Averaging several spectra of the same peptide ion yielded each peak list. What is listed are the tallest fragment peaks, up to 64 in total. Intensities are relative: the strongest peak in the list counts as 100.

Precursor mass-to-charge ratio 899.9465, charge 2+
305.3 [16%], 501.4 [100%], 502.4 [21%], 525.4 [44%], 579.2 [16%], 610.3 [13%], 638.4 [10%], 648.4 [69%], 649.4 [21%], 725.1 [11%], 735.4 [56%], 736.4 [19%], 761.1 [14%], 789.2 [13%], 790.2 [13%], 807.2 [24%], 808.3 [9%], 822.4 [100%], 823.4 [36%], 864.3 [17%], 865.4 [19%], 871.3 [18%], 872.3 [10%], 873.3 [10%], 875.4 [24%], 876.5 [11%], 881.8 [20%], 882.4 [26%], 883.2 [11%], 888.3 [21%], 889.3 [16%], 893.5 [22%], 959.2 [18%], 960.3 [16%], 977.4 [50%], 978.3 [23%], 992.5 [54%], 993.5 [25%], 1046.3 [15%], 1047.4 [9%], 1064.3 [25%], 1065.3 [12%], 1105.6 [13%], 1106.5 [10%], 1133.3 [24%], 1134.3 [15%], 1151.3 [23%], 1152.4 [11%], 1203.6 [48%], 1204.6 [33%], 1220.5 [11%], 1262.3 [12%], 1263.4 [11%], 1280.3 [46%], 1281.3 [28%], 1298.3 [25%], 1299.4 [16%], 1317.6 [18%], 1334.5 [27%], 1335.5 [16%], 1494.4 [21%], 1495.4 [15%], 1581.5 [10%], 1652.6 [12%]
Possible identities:
1. DYSVNDLVASSFPVSAK (confidence 0.99)
Calculated monoisotopic mass: 1797.8785 Da
Matched intensity: 67%
Backbone bonds with an ion: 13 of 16
Organism: Escherichia coli
Order taken from the database: D1-Y2, S3-V4, P13-V14
Peaks accounted for: 822.4 [y8], 501.4 [y5], 648.4 [y6], 735.4 [y7], 992.5 [y10], 977.4 [b9], 1203.6 [y12-NH3], 823.4 [y8 iso1], 1204.6 [y12-NH3 iso1], 1334.5 [y13], 1064.3 [b10], 993.5 [y10 iso1], 875.4 [y9-H2O], 807.2 [b7], 1151.3 [b11], 978.3 [b9 iso1], 893.5 [y9], 649.4 [y6 iso1], 502.4 [y5 iso1], 888.3 [b8-H2O], 736.4 [y7 iso1], 1317.6 [y13-NH3], 305.3 [y3], 579.2 [b5], 1335.5 [y13 iso1], 1046.3 [b10-H2O], 761.1 [y15^2], 1105.6 [y11], 789.2 [b7-H2O], 1652.6 [b16], 1065.3 [b10 iso1], 876.5 [y9-H2O iso1], 1152.4 [b11 iso1], 1220.5 [y12], 1581.5 [b15], 1106.5 [y11 iso1], 808.3 [b7 iso1]

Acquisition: The specimen is from Escherichia coli. MS/MS fragmentation: CID. Fragment masses are of low resolution, good to about 0.5 m/z.